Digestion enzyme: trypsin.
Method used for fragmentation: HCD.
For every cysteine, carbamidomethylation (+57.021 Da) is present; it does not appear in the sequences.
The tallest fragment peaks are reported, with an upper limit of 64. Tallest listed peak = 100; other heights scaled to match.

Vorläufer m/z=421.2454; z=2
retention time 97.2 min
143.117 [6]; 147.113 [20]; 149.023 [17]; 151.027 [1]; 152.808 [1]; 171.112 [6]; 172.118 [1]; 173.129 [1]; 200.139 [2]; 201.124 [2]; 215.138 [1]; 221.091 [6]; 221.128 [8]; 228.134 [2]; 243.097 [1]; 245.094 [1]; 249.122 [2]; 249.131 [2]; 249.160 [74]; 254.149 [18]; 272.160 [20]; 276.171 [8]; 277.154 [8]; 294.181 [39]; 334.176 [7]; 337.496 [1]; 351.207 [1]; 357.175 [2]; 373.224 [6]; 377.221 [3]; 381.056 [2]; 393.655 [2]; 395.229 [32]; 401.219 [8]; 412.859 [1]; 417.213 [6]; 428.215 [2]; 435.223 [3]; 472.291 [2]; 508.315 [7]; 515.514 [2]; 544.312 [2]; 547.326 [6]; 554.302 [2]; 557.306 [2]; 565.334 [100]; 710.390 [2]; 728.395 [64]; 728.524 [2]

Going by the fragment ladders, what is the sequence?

At charge 2+, a precursor m/z of 421.2454 gives a neutral mass of 840.476 Da.

Take water plus a proton (19.018) as the start and read the y series from the C-terminus:
y1 147.113: +128.095 = K
y2 294.181: +147.068 = F
y3 395.229: +101.048 = T
y4 508.315: +113.086 = L/I
y5 565.334: +57.019 = G
y6 728.395: +163.061 = Y
Going from the last y ion to the whole peptide (MH+): 113.09 = L/I

b series, N-terminal residue first, counted from a proton (1.007):
b2 277.154: +276.147 = a gap that could be L/I + Y
b3 334.176: +57.022 = G

The peptide matched here is LYGLTFK; its mass is calculated as 840.475 Da. The mass differences alone cannot distinguish L from I.

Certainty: firm
What each peak is: 143.117 [int GL-CO]; 147.113 [y1]; 171.112 [int GL]; 172.118 [int GL M+1]; 215.138 [int LT]; 221.091 [int YG]; 221.128 [int TF-CO]; 249.122 [int TF]; 249.160 [a2]; 254.149 [int GLT-H2O]; 272.160 [int GLT]; 276.171 [y2-H2O]; 277.154 [b2]; 294.181 [y2]; 334.176 [b3]; 377.221 [y3-H2O]; 395.229 [y3]; 435.223 [int YGLT]; 508.315 [y4]; 547.326 [y5-H2O]; 565.334 [y5]; 710.390 [y6-H2O]; 728.395 [y6]